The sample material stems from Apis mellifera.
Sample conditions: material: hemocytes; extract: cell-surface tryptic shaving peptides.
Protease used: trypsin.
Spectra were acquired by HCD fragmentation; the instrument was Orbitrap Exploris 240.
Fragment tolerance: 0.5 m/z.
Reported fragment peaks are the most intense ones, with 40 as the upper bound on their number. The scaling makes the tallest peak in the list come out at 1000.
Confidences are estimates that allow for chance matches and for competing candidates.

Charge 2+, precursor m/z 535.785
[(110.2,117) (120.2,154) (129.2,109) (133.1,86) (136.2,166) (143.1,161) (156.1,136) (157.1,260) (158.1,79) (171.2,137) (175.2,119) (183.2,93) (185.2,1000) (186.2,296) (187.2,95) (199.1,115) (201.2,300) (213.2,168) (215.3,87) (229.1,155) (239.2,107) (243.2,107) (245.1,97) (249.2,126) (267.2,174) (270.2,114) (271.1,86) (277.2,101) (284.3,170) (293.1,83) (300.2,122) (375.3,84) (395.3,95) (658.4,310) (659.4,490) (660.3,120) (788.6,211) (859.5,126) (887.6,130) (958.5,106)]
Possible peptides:
1. IVGIEFQQH [98%]
Mods: none; Calculated monoisotopic mass: 1069.5556 Da; Intensity explained: 40%; Bond coverage: 5 of 8; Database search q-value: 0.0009; Protein: leucine--tRNA ligase (LOC552532, A0A7M7M194); Location: 296-304; Precursor neutral mass: 1069.555 Da; Termini: one end was not made by the enzyme
Assignments:
[(110.2,117)[imm. H] (120.2,154)[imm. F] (129.2,109)[unassigned] (133.1,86)[unassigned] (136.2,166)[unassigned] (143.1,161)[unassigned] (156.1,136)[y1] (157.1,260)[unassigned] (158.1,79)[unassigned] (171.2,137)[unassigned] (175.2,119)[unassigned] (183.2,93)[unassigned] (185.2,1000)[a2] (186.2,296)[unassigned] (187.2,95)[unassigned] (199.1,115)[unassigned] (201.2,300)[unassigned] (213.2,168)[b2] (215.3,87)[unassigned] (229.1,155)[unassigned] (239.2,107)[unassigned] (243.2,107)[unassigned] (245.1,97)[unassigned] (249.2,126)[unassigned] (267.2,174)[y2-NH3] (270.2,114)[b3] (271.1,86)[unassigned] (277.2,101)[unassigned] (284.3,170)[y2] (293.1,83)[unassigned] (300.2,122)[unassigned] (375.3,84)[unassigned] (395.3,95)[y3-NH3] (658.4,310)[unassigned] (659.4,490)[b6] (660.3,120)[b6 13C] (788.6,211)[unassigned] (859.5,126)[unassigned] (887.6,130)[unassigned] (958.5,106)[unassigned]]